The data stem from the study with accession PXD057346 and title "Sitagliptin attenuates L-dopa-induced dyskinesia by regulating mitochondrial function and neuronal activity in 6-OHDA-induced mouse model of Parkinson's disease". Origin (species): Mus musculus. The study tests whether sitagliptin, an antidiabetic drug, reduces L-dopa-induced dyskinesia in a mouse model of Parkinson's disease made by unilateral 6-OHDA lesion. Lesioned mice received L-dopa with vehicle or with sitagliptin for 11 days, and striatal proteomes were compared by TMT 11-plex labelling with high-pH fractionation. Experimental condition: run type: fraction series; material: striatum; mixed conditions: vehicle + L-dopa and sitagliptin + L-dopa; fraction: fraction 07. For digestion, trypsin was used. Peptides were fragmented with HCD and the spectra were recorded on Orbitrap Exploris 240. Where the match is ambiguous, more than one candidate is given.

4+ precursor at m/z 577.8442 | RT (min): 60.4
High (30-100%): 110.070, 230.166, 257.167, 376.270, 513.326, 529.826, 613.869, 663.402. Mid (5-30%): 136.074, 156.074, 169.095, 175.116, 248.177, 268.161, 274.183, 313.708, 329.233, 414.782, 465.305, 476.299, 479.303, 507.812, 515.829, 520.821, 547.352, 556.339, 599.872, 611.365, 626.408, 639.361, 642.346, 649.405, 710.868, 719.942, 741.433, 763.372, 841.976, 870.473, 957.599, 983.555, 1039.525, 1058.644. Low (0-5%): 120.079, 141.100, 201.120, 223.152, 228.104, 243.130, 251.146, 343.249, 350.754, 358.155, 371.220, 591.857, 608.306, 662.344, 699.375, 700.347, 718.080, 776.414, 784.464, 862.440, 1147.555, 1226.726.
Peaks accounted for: 613.869 b7(2+); 110.070 Imm-H; 376.270 y1; 663.402 b8(2+); 513.326 y2; 257.167 y2(2+); 529.826 b5(2+); 230.166 intact tag; 479.303 b4(2+); 841.976 b11(2+); 626.408 y3; 719.942 b9(2+); 741.433 y4; 870.473 y5; 169.095 internal PA; 983.555 y6; 520.821 b5-H2O(2+); 313.708 y3(2+); 414.782 b3(2+); 1058.644 b5; 957.599 b4; 268.161 internal PAV; 350.754 b2(2+); 251.146 internal LH; 784.464 b10(2+); 1226.726 b7; 141.100 internal PA-CO; 358.155 internal LED; 371.220 y4(2+); 223.152 internal LH-CO; 243.130 internal LE; 343.249 b1
Proposed peptides: {"(+229.16)-LK(+229.16)QETPAVLEDLHK(+229.16)": "99%"}
Elemental formula: C96[13C]12H181N22[15N]3O29
Monoisotopic mass: 2307.3771 Da
Precursor error: -12.7 ppm
Cleavages seen: 12 of 13
Protein: Polyamine-transporting ATPase 13A3 (Atp13a3, Q5XF89)
Location: 722-735
Protein's organism: Mus musculus
Precursor neutral mass: 2307.348 Da
Residues whose order the peaks leave open: P6-A7